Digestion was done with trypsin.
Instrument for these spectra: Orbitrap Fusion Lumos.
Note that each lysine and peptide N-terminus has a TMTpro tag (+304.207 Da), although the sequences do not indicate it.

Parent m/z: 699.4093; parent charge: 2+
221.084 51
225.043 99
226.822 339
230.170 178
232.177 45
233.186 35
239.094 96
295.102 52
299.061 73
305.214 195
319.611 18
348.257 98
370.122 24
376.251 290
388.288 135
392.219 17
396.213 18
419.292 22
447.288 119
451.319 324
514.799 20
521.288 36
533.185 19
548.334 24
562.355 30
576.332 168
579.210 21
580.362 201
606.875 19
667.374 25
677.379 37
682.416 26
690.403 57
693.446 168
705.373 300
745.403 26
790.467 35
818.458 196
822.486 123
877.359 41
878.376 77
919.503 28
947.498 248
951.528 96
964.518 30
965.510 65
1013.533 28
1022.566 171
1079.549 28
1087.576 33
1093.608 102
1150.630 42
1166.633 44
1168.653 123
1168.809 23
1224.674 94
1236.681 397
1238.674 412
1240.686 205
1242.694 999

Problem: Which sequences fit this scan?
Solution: AAEELEK, probability 99%

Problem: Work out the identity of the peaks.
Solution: {"451.319": "y1 +K", "580.362": "y2 +E", "693.446": "y3 +L", "822.486": "y4 +E", "951.528": "y5 +E", "1022.566": "y6 +A", "376.251": "b1 +A", "447.288": "b2 +A", "576.332": "b3 +E", "705.373": "b4 +E", "818.458": "b5 +L", "947.498": "b6 +E", "562.355": "y2-H2O", "348.257": "a1", "419.292": "a2", "548.334": "a3", "677.379": "a4", "790.467": "a5", "919.503": "a6", "690.403": "precursor-H2O(2+)", "305.214": "tag ion"}

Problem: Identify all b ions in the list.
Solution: b1, b2, b3, b4, b5 and b6.

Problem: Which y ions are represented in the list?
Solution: y1, y2, y3, y4, y5 and y6.